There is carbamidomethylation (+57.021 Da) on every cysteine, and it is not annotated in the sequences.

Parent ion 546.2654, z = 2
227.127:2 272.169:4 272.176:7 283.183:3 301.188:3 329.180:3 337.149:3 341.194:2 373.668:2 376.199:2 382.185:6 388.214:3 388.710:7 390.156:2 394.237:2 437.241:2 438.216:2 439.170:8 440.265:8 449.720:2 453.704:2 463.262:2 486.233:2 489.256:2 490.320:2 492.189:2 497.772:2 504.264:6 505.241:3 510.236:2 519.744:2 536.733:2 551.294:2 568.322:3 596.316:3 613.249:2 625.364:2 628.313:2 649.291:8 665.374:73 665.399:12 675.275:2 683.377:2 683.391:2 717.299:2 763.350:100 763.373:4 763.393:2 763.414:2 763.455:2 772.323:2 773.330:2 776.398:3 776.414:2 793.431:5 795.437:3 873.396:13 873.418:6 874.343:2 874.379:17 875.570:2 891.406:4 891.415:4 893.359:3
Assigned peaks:
y2: 272.169
a3: 301.188
b3: 329.180
y3-H3PO4: 341.194
y6-NH3^2: 373.668
y6^2: 382.185
y3: 439.170
y4-H3PO4: 440.265
int PQVS(ph): 492.189
y5-H3PO4: 568.322
y6-H3PO4: 665.374
y6: 763.350
y7-H3PO4: 793.431
y7-H2O: 873.396
y7-NH3: 874.379
y7: 891.406
Proposed sequence: SIQPQVS(ph)PR
Reliability: confident, 99%
Mods: phosphorylation on S7
Calculated monoisotopic mass: 1090.5172 Da
Mass error: -0.9 ppm
Bonds covered: 4 of 8
Protein match: Growth factor receptor-bound protein 10 (GRB10, Q13322)
Protein's organism: Homo sapiens
Residues whose order the peaks leave open: S1-I2, P4-V6, P8-R9

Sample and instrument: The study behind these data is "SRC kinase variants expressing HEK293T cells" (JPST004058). The sample comes from Homo sapiens. Conditions of this sample: strain: HEK293T; material: cell lysate; extract: TiO2 phosphopeptide enrichment. The sample was digested using trypsin.